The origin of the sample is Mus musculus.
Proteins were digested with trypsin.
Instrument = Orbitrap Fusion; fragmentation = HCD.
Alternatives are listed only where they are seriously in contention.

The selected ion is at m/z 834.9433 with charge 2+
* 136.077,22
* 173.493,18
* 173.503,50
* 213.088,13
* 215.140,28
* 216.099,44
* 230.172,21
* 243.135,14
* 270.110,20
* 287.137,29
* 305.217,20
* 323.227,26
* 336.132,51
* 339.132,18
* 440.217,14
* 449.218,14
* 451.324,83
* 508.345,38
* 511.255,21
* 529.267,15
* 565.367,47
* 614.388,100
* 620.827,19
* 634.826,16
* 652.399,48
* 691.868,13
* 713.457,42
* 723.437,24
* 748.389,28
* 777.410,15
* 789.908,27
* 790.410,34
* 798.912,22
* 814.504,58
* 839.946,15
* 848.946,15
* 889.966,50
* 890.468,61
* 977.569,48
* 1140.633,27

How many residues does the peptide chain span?
It has 11 residues.

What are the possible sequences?
EISQAYYTVYK[+304.2071] [very strong, 99%]

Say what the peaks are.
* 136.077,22 [immonium Y]
* 173.493,18 [?]
* 173.503,50 [?]
* 213.088,13 [?]
* 215.140,28 [a2]
* 216.099,44 [?]
* 230.172,21 [?]
* 243.135,14 [b2]
* 270.110,20 [?]
* 287.137,29 [SQA internal]
* 305.217,20 [cleaved tag]
* 323.227,26 [?]
* 336.132,51 [?]
* 339.132,18 [?]
* 440.217,14 [b4-H2O]
* 449.218,14 [?]
* 451.324,83 [y1]
* 508.345,38 [?]
* 511.255,21 [b5-H2O]
* 529.267,15 [b5]
* 565.367,47 [?]
* 614.388,100 [y2]
* 620.827,19 [?]
* 634.826,16 [?]
* 652.399,48 [?]
* 691.868,13 [?]
* 713.457,42 [y3]
* 723.437,24 [?]
* 748.389,28 [?]
* 777.410,15 [?]
* 789.908,27 [?]
* 790.410,34 [?]
* 798.912,22 [?]
* 814.504,58 [y4]
* 839.946,15 [?]
* 848.946,15 [?]
* 889.966,50 [?]
* 890.468,61 [?]
* 977.569,48 [y5]
* 1140.633,27 [y6]

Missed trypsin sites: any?
Count: 0.

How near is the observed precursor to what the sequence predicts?
We calculate m/z 834.9438, so the error is -0.6 ppm.

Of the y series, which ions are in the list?
y1, y2, y3, y4, y5 and y6.